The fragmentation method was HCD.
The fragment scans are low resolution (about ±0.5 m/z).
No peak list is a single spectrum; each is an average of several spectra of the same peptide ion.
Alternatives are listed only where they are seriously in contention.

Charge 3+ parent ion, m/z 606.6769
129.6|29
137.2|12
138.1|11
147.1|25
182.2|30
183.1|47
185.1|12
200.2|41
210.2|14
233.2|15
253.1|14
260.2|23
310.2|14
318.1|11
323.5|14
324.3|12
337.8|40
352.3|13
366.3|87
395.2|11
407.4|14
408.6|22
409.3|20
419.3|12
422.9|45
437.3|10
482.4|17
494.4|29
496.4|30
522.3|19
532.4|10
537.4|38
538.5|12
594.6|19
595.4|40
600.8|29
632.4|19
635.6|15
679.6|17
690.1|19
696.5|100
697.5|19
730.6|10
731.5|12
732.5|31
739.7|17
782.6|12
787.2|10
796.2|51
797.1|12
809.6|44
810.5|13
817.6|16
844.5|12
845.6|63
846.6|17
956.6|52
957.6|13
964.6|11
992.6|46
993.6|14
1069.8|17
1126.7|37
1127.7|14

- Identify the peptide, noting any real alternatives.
    QVLVDHGLFLTTSFLK, 99%

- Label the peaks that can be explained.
  * 696.5 = y6+
* 845.6 = y15++
* 956.6 = y8+
* 796.2 = y14++
* 422.9 = b8-H2O++
* 809.6 = y7+
* 200.2 = a2+
* 595.4 = y5+
* 537.4 = b5-H2O+
* 1126.7 = y10+
* 732.5 = b7-NH3+
* 496.4 = b9-H2O++
* 600.8 = precursor-H2O+++
* 494.4 = y4+
* 147.1 = y1+
* 260.2 = y2+
* 632.4 = y11++
* 690.1 = y12++
* 697.5 = y6+ iso1
* 1069.8 = y9+
* 739.7 = y13++
* 210.2 = b2-H2O+
* 1127.7 = y10+ iso1
* 407.4 = y3+
* 957.6 = y8+ iso1
* 810.5 = y7+ iso1
* 538.5 = b5-H2O+ iso1
* 787.2 = y14-H2O++
* 730.6 = y13-H2O++

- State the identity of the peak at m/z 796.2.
  At m/z 796.2 the ion is y14++, which denotes the last 14 residues (LVDHGLFLTTSFLK), charge 2+.

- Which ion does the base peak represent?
  Peak at m/z 696.5, assigned y6+: the last 6 residues (TTSFLK), charge 1+.

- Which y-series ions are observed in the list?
  y1, y2, y3, y4, y5, y6, y7, y8, y9, y10, y11, y12, y13, y14 and y15.